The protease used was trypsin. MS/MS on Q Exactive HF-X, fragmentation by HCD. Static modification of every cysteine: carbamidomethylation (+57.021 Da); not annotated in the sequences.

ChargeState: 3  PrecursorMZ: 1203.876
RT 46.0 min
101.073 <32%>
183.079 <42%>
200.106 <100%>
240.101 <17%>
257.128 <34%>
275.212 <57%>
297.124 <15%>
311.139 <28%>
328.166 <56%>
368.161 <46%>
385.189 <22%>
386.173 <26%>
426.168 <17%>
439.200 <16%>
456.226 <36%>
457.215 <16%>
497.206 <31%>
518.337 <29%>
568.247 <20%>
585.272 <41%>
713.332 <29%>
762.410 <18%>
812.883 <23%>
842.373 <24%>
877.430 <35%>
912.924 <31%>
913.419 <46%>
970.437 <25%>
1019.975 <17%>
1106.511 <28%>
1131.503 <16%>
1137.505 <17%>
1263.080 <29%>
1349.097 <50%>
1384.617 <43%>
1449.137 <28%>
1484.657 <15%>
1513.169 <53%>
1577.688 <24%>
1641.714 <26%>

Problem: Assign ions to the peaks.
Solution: 275.212 [y2 +KK], 518.337 [y4 +KD], 762.410 [y6 +ED], 877.430 [y7 +D], 1106.511 [y9 +ND], 812.883 [y13^2+], 912.924 [y15^2+ +AE], 1019.975 [y17^2+ +VD], 1263.080 [y22^2+], 1349.097 [y24^2+ +GD], 1384.617 [y25^2+ +A], 1449.137 [y26^2+ +E], 1484.657 [y27^2+ +A], 1513.169 [y28^2+ +G], 1577.688 [y29^2+ +E], 1137.505 [y32^3+ +QGA], 200.106 [b2 +AQ], 328.166 [b3 +Q], 385.189 [b4 +G], 456.226 [b5 +A], 585.272 [b6 +E], 713.332 [b8 +GA], 842.373 [b9 +E], 913.419 [b10 +A], 970.437 [b11 +G], 183.079 [b2-NH3], 311.139 [b3-NH3], 368.161 [b4-NH3], 439.200 [b5-NH3], 568.247 [b6-NH3], 257.128 [int QQ], 386.173 [int QGAE], 101.073 [imm. Q]

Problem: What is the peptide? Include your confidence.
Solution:
* AQQGAEGAEAGDANSDVVDAEFEEINDDEDKDKK [secure, 99%]